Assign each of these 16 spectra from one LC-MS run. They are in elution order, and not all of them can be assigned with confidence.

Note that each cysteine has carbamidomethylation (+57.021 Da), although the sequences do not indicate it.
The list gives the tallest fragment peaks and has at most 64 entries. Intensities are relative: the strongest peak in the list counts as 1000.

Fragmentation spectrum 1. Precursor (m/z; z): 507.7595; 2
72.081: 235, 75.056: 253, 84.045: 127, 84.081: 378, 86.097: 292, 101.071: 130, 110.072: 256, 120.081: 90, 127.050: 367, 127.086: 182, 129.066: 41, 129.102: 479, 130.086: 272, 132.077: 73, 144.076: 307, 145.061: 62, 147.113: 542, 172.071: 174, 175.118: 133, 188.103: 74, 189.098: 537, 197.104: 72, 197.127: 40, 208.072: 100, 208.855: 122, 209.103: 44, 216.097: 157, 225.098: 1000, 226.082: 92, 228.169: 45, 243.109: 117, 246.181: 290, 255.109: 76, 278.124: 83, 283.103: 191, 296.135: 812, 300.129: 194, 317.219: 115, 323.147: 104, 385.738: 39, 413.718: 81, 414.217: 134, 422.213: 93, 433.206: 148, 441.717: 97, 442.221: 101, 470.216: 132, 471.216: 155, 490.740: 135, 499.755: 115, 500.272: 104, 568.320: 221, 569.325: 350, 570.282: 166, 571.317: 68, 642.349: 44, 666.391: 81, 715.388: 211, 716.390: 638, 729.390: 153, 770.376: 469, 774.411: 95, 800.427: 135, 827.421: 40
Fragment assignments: nothing assigned
Top candidate: unknown

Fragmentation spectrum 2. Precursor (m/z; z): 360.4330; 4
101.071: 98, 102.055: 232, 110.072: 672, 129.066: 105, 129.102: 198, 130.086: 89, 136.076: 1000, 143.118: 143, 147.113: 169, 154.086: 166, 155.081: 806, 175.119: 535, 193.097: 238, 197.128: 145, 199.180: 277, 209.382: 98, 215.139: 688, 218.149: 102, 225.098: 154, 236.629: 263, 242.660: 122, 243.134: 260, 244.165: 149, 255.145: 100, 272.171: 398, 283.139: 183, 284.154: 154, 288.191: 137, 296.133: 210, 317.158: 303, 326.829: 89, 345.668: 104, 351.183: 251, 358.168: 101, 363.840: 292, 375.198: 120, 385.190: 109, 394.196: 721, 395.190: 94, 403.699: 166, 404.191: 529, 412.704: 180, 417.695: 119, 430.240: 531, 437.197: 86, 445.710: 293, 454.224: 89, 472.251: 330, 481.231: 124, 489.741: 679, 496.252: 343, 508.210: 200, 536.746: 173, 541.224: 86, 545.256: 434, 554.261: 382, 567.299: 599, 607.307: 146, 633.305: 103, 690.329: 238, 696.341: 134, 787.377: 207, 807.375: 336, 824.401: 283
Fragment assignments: nothing assigned
Top candidate: none found

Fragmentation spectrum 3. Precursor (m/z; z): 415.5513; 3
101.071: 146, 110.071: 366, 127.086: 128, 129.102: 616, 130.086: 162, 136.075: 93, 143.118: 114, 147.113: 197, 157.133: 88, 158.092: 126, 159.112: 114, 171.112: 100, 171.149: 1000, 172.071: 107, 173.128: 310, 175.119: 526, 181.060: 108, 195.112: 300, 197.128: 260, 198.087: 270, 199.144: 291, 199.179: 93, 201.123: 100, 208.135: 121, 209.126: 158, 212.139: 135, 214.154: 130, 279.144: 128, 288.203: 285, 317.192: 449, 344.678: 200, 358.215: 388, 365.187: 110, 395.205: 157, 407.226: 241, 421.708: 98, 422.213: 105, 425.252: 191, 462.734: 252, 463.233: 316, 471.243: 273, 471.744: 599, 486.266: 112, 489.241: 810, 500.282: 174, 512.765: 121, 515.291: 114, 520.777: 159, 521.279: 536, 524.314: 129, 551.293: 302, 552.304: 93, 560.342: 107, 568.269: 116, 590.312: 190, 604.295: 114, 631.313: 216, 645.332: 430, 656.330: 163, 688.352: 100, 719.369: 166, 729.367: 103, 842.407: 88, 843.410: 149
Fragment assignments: nothing assigned
Top candidate: no confident match

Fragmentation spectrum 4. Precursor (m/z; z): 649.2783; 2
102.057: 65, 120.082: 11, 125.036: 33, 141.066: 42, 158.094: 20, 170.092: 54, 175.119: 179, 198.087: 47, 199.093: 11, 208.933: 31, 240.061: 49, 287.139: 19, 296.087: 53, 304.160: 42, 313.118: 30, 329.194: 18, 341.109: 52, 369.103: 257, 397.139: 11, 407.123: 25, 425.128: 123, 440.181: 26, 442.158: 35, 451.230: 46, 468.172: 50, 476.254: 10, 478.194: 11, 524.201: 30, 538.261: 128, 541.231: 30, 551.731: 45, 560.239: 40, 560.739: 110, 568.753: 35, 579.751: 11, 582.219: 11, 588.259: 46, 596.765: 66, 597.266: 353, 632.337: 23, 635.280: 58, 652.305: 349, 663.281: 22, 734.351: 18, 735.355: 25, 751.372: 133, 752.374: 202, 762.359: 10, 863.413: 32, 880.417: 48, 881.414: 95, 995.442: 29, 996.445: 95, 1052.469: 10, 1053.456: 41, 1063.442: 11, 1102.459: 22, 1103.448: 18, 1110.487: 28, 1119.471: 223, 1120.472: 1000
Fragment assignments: nothing assigned
Top candidate: not identified

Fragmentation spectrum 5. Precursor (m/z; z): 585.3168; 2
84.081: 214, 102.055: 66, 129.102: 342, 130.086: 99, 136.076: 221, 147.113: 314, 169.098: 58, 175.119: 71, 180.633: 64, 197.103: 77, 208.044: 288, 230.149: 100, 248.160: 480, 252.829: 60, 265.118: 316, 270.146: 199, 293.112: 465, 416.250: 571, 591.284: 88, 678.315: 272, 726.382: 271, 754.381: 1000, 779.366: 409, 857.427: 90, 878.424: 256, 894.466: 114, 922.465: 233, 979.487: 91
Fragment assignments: nothing assigned
Top candidate: none found

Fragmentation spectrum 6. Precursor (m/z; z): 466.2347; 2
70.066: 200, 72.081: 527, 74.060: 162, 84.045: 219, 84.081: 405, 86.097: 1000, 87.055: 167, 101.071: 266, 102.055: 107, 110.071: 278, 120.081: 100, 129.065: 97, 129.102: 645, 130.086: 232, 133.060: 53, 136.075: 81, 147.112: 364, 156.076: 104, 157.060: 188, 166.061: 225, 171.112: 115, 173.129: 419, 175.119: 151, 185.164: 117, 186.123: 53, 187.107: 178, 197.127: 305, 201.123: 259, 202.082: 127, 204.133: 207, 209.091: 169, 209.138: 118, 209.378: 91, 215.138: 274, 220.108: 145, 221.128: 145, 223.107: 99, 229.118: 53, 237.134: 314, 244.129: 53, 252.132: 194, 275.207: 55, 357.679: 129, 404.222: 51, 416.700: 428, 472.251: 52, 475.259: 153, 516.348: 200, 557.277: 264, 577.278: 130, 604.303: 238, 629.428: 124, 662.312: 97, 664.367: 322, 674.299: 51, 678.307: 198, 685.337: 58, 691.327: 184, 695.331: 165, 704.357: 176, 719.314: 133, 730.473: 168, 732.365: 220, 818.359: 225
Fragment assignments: 147.11 [y1 +K] | 204.13 [y2 +G] | 695.33 [y6] | 416.70 [y7^2 +H] | 237.13 [b2 +VH] | 129.10 [y1-H2O] | 130.09 [y1-NH3] | 186.12 [y2-H2O] | 187.11 [y2-NH3] | 678.31 [y6-NH3] | 209.14 [a2] | 72.08 [imm. V] | 84.05 [imm. E-H2O] | 84.08 [imm. K-NH3] | 101.07 [imm. Q] | 102.06 [imm. E] | 110.07 [imm. H] | 120.08 [imm. F]
Top candidate: VHQESFGK, probability 0.75
Probable second peptide in the scan: SLQEATGAR (2+), giving 175.12 [y1] | 201.12 [b2] | 404.22 [y4] | 475.26 [y5] | 604.30 [y6] | 732.37 [y7]

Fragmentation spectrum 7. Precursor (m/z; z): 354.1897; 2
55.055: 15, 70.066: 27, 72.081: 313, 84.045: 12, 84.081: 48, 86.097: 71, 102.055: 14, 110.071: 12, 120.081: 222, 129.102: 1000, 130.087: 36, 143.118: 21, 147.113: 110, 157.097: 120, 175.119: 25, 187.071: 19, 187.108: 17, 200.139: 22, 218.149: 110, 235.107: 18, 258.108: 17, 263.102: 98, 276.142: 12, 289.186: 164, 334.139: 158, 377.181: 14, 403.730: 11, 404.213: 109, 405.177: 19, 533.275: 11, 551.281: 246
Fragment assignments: 147.11 [y1 +K] | 218.15 [y2 +A] | 289.19 [y3 +A] | 404.21 [y4 +D] | 551.28 [y5 +F] | 276.14 [y5^2] | 157.10 [b2 +GV] | 130.09 [y1-NH3] | 200.14 [y2-H2O] | 533.28 [y5-H2O] | 129.10 [a2] | 187.07 [internal DA] | 235.11 [internal FD-CO] | 258.11 [internal DAA] | 263.10 [internal FD] | 334.14 [internal FDA] | 405.18 [internal FDAA] | 72.08 [imm. V] | 84.08 [imm. K-NH3] | 120.08 [imm. F]
Top candidate: GVFDAAK, probability 0.90

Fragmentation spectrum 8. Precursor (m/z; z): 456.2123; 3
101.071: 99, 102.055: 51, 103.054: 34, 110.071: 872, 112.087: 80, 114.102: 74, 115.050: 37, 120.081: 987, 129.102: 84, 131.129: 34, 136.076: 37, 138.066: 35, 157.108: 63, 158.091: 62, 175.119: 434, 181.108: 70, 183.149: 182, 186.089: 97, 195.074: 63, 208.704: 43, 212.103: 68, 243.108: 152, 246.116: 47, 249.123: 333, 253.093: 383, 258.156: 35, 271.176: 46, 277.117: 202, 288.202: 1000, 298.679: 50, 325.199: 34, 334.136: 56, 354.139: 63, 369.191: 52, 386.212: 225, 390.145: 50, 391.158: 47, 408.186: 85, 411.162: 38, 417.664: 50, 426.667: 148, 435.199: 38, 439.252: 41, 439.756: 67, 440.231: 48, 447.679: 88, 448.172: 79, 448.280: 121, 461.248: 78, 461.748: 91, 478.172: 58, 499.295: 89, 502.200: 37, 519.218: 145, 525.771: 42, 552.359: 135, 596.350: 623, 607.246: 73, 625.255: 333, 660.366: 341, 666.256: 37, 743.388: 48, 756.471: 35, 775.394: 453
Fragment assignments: nothing assigned
Top candidate: no confident match

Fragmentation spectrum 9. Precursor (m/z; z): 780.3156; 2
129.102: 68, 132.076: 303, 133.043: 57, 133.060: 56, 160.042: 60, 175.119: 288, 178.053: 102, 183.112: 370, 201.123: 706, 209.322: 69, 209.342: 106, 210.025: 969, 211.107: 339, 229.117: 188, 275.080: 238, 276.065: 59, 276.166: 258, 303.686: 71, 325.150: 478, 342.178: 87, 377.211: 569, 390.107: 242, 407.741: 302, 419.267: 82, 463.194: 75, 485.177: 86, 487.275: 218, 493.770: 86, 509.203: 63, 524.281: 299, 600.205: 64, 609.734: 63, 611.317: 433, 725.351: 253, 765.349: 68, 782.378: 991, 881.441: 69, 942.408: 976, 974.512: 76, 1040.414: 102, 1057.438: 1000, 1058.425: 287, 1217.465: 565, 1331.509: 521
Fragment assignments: nothing assigned
Top candidate: unassigned

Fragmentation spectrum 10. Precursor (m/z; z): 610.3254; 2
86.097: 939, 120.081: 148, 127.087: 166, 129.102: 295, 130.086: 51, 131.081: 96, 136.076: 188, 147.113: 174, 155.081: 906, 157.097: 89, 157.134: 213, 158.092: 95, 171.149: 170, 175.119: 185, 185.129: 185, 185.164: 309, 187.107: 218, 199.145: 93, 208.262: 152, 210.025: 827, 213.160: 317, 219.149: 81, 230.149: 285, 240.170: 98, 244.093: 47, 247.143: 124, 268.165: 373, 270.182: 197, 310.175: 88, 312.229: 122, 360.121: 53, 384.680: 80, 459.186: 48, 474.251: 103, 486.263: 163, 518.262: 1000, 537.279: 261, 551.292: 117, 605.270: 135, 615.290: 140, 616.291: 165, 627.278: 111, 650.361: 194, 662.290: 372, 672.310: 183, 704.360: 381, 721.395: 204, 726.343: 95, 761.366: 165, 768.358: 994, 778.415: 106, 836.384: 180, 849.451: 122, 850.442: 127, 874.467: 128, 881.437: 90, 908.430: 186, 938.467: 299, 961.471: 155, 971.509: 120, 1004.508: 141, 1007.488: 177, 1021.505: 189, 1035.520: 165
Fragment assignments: 147.11 [y1 +K] | 310.18 [y2 +Y] | 768.36 [y6] | 384.68 [y6^2] | 881.44 [y7 +L] | 938.47 [y8 +G] | 1035.52 [y9 +P] | 518.26 [y9^2] | 185.13 [b2 +LA] | 129.10 [y1-H2O] | 130.09 [y1-NH3] | 704.36 [y6-CH4SO] | 874.47 [y8-CH4SO] | 486.26 [y9-CH4SO^2] | 157.13 [a2] | 268.17 [internal PGL] | 360.12 [internal PM[Oxidation]D] | 627.28 [internal PGLPM[Oxidation]D] | 86.10 [imm. L/I] | 136.08 [imm. Y]
Top candidate: LAPGLPM[Oxidation]DVYK, probability 0.85

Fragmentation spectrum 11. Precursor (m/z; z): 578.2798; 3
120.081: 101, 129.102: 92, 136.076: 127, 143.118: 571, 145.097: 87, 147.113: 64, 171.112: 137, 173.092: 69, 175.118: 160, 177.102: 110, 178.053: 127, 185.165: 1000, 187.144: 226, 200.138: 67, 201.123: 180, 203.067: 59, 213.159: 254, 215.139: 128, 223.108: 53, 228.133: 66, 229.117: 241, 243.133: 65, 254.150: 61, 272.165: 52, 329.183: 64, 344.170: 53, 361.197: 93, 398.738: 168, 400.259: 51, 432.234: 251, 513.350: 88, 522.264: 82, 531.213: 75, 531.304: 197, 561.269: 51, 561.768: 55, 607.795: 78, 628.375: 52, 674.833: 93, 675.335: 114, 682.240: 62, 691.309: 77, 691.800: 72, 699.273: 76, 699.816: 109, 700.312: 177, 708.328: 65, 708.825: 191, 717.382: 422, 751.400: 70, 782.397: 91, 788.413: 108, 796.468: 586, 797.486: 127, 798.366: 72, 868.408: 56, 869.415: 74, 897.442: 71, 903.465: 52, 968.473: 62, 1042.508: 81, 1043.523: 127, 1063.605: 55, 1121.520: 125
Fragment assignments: nothing assigned
Top candidate: unassigned

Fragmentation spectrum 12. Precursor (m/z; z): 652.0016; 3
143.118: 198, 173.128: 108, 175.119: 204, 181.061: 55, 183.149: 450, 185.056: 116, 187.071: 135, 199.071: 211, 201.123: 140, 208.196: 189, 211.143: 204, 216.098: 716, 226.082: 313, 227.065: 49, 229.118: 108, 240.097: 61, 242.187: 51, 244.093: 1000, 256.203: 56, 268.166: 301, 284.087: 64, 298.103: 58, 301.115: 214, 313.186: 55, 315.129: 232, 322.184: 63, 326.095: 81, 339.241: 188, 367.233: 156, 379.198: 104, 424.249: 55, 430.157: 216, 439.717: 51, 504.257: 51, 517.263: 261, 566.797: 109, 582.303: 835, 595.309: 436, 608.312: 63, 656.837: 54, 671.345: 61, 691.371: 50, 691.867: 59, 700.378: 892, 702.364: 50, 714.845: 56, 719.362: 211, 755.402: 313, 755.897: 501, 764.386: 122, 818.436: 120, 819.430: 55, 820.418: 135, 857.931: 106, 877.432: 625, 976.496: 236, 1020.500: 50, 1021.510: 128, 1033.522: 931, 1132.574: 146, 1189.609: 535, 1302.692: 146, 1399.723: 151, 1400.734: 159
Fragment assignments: nothing assigned
Top candidate: not identified
Part of the spectrum fits: NEGEQPIGVGVGTHPYFR (3+), giving 175.12 [y1] | 244.09 [b2] | 301.12 [b3] | 430.16 [b4] | 582.30 [y4] | 719.36 [y5] | 877.43 [y7] | 976.50 [y8] | 1033.52 [y9] | 1189.61 [y11] | 1302.69 [y12]

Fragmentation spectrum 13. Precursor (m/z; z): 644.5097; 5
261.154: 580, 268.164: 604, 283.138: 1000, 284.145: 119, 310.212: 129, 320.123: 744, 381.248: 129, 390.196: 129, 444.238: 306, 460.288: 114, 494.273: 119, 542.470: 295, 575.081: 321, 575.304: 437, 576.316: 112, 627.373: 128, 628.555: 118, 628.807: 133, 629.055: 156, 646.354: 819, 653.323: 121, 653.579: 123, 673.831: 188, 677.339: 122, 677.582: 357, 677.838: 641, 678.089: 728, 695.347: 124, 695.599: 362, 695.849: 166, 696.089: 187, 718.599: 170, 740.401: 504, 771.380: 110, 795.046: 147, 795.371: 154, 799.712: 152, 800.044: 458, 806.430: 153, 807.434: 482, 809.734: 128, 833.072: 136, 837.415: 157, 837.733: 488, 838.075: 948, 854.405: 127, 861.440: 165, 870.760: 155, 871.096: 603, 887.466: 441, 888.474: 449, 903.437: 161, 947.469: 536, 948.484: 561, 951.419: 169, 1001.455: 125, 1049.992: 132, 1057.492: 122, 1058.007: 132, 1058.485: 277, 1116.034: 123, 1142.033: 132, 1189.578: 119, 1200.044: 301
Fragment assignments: nothing assigned
Top candidate: no confident match

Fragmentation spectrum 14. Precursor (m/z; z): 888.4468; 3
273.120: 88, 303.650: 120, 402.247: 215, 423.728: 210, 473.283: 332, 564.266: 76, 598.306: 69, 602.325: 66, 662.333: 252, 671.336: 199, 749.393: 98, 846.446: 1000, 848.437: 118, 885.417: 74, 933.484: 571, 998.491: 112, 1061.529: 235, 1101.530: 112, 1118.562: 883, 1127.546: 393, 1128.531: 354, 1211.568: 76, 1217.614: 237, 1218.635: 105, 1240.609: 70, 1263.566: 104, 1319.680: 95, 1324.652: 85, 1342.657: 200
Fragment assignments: nothing assigned
Top candidate: not identified

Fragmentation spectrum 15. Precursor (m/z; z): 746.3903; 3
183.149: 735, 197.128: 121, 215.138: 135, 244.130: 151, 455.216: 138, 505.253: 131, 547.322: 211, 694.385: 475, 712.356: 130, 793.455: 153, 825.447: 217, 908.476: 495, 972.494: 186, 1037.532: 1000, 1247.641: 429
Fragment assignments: 547.32 [y5] | 694.39 [y6 +F] | 793.46 [y7 +V] | 908.48 [y8 +D] | 1037.53 [y9 +E] | 1247.64 [y11 +PI] | 712.36 [b6-H2O] | 825.45 [b7-H2O] | 972.49 [b8-H2O] | 215.14 [a2] | 244.13 [internal DK] | 455.22 [internal PIED]
Top candidate: ELDKPFLM[Oxidation]PIEDVFTITGR, probability 0.90

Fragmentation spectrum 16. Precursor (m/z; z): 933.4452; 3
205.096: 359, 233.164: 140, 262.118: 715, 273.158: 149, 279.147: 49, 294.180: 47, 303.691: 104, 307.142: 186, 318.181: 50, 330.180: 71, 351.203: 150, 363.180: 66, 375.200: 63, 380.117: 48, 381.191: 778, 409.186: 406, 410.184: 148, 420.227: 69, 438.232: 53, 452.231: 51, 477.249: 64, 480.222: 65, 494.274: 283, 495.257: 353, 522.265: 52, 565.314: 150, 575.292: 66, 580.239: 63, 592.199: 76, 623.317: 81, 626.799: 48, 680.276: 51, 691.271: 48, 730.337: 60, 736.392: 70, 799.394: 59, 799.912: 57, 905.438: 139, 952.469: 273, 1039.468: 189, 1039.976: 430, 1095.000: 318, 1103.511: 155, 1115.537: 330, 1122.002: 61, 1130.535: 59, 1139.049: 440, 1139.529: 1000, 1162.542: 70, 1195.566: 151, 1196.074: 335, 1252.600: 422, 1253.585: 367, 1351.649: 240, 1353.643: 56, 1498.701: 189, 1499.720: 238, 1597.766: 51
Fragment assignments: nothing assigned
Top candidate: unassigned

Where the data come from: This sample is of Amycolatopsis mediterranei S699 origin. Proteome profiling compares wild type Amycolatopsis mediterranei S699 with the mutant DCO#34, which produces 24-desmethylrifamycin B, at 42 h and 96 h of growth to study how rifamycin and its analog are made. A strain that does not produce the analog serves as negative control. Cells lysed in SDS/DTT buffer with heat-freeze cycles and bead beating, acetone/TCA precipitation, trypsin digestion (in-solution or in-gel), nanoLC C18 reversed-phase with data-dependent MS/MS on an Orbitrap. The sample: material: cells. Digestion: trypsin. Instrument of acquisition: Q Exactive.